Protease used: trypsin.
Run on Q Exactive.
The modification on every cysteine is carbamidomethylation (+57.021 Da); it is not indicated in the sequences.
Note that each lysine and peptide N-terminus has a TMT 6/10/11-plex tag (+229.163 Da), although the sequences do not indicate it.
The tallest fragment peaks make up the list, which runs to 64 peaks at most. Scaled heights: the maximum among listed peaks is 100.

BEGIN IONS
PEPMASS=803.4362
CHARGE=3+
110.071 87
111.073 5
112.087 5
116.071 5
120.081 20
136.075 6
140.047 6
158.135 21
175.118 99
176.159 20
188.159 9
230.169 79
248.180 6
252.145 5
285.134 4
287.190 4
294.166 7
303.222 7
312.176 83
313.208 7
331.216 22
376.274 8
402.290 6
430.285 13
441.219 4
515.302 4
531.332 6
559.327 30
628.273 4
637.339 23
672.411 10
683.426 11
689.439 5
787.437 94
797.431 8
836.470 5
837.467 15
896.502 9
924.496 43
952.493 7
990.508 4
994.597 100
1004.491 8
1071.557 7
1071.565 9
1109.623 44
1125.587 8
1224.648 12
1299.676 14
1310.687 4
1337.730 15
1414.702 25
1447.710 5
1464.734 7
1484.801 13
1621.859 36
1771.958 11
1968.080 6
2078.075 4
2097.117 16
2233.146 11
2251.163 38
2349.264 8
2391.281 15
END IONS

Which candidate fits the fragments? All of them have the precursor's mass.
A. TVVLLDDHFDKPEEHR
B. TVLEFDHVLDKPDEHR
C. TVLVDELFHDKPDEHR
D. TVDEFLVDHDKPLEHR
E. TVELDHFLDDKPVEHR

Option E, TVELDHFLDDKPVEHR. Matches (b and y ions) = 8 for A, 12 for B, 9 for C, 8 for D and 23 for E.

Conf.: 0.99
Marked peaks:
y_6+ 994.597
y_1+ 175.118
b_5+ 787.437
Imm-H 110.071
y_2+ 312.176
whole tag 230.169
y_7+ 1109.623
b_6+ 924.496
y_11+ 1621.859
b_3+ 559.327
b_10+ 1414.702
y_5+ 637.339
b_1+ 331.216
Imm-F 120.081
b_14+ 2097.117
y_9+ 1337.730
b_9+ 1299.676
b_2+ 430.285
y_10+ 1484.801
y_8+ 1224.648
b_11+ 1771.958
internal-KPVE 683.426
b_4+ 672.411
b_7+ 1071.565
a_6+ 896.502
prec-H2O+++ 797.431
y_2-H2O+ 294.166
a_1+ 303.222
a_3+ 531.332
a_2+ 402.290
b_13+ 1968.080
Imm-R-NH3 112.087
Imm-H isotope 111.073
internal-HF 285.134
y_3+ 441.219
y_15+ 2078.075